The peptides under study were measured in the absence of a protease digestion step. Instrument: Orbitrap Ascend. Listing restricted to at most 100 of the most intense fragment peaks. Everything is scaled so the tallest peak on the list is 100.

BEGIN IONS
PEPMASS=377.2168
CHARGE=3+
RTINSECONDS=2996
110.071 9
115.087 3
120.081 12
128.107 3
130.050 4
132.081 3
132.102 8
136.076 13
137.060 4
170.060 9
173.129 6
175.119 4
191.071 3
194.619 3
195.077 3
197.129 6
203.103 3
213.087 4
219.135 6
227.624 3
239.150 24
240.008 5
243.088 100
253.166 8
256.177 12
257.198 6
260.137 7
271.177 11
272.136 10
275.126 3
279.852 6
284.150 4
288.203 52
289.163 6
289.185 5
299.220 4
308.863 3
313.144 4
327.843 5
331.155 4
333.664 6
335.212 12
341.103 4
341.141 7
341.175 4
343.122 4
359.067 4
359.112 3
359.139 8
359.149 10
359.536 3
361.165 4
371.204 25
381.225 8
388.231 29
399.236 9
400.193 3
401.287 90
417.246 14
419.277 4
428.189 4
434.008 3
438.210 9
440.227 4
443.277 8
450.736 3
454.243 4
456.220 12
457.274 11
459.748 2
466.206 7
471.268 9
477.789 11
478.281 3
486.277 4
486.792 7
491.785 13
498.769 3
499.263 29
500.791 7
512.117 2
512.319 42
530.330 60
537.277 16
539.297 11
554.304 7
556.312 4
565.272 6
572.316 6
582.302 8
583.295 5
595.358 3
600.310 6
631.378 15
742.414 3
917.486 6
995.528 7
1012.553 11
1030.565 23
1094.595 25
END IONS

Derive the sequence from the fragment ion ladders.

From precursor m/z 377.2168 and charge 3+, the neutral mass comes to 1128.629 Da.

Take water plus a proton (19.018) as the start and read the y series from the C-terminus:
y1 132.102: +113.084 = L/I
y2 288.203: +156.101 = R
y3 401.287: +113.084 = L/I
y4 530.330: +129.043 = E
y5 631.378: +101.048 = T
y 1030.565: +399.187 = unidentified residues
Subtract the last y ion from the whole peptide (MH+): 99.07 = V

With a proton (1.007) as the starting point, the b ladder from the N-terminus reads:
b2 256.177: +255.170 = maybe R + V; order not shown
b3 371.204: +115.027 = D
b4 499.263: +128.059 = Q
b5 600.310: +101.047 = T

b 256.177 plus y 1030.565 differs from the neutral mass plus two protons by 156.10 = R

VRDQTELRL is the matched peptide, and its calculated mass is 1128.625 Da. These steps cannot tell L from I.

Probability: 0.99
Annotated peaks:
| m/z | ion |
|---|---|
| 120.081 | b2-NH3²⁺ |
| 132.102 | y1 |
| 239.150 | b2-NH3 |
| 256.177 | b2 |
| 271.177 | y2-NH3 |
| 272.136 | internal RD |
| 288.203 | y2 |
| 371.204 | b3 |
| 381.225 | internal ELR-H2O |
| 399.236 | internal ELR |
| 400.193 | internal RDQ |
| 401.287 | y3 |
| 471.268 | a4 |
| 499.263 | b4 |
| 512.319 | y4-H2O |
| 530.330 | y4 |
| 572.316 | a5 |
| 582.302 | b5-H2O |
| 600.310 | b5 |
| 631.378 | y5 |
| 742.414 | y6-NH3 |
| 1012.553 | y8-H2O |
| 1030.565 | y8 |